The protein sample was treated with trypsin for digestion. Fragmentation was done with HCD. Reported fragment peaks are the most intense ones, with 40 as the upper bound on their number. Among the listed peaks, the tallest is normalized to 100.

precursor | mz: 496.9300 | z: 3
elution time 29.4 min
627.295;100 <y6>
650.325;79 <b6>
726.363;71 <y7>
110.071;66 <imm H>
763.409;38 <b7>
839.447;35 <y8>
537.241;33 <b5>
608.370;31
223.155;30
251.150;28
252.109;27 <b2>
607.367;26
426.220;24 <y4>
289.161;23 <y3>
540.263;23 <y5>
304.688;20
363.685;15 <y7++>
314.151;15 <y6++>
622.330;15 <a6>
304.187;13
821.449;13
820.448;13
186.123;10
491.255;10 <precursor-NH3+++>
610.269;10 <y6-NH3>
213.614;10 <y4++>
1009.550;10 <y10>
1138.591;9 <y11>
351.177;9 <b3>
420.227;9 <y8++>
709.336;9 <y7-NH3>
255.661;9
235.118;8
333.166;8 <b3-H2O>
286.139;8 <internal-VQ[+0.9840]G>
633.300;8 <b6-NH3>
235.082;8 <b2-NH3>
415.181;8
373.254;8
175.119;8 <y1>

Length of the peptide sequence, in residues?
14 residues in total.

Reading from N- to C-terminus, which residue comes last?
Arginine, symbol R.

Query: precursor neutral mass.
By the relation M = (m/z − 1.00728) × 3, M is 1487.768 Da.

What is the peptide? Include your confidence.
HNVQ[+0.9840]GIIVSNHGGR
Conf.: 0.90

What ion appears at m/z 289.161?
The peak at m/z 289.161 belongs to y3, i.e. the last 3 residues (GGR), charge 1+.

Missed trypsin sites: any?
No missed cleavages.

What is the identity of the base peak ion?
At m/z 627.295: y6, corresponding to the last 6 residues (SNHGGR), charge 1+.